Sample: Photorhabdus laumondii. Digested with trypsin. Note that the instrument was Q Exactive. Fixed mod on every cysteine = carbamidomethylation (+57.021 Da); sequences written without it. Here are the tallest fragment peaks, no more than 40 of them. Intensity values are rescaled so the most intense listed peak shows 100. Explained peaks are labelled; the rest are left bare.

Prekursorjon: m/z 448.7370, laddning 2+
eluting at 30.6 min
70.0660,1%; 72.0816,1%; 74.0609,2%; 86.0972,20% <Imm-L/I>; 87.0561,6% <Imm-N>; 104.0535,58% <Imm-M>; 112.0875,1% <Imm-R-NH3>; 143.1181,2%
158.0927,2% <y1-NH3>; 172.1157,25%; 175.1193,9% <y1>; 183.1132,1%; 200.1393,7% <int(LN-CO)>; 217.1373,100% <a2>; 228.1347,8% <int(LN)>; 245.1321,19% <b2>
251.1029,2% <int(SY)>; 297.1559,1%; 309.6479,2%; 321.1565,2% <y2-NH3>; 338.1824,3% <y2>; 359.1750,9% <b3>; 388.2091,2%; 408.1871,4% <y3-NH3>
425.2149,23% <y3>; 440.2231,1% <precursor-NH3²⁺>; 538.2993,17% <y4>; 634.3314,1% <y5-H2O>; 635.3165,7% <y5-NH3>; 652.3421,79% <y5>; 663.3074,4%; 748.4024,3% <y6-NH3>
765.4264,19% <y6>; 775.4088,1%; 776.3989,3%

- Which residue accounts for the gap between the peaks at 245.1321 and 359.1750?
  The observed gap, 114.0429, agrees with the residue mass of asparagine (N), 114.0429.

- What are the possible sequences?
  MLNISYR
Confidence: almost certain, 99%

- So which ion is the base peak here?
  That peak, m/z 217.1373, is a2: the first 2 residues (ML), charge 1+, minus CO.

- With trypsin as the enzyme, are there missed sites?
  The peptide contains none.

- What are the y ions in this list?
  y1, y2, y3, y4, y5 and y6.